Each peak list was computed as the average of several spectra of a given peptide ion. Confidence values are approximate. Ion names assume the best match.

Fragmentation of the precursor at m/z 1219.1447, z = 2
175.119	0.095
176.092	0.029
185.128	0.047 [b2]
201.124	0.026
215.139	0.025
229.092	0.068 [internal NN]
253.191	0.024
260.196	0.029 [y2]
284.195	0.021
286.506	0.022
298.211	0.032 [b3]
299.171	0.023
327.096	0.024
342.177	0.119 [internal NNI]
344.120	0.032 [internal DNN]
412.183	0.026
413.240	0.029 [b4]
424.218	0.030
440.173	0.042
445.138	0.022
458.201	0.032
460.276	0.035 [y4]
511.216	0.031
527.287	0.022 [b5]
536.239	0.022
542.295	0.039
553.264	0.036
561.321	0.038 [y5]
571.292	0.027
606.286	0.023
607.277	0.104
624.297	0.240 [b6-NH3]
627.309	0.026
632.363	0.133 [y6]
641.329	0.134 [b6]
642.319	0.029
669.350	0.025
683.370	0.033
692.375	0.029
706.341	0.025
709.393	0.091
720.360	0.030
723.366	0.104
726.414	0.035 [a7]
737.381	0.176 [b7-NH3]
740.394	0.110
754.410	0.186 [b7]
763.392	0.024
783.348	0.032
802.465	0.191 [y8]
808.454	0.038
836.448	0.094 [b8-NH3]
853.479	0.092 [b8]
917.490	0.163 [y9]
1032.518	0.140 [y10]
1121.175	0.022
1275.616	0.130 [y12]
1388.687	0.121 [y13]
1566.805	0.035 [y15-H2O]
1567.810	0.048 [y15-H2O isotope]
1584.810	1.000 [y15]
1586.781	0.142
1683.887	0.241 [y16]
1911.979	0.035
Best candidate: ALLDNNIVPVINEN[+0.9840]DAVATAEIK - 98%
Modified residues: deamidation on N14; Chemical formula: C106H177N27O38; Calculated mass: 2436.2748 Da; Matched intensity: 70%

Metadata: The biological source of the sample is Escherichia coli. MS/MS fragmentation: HCD.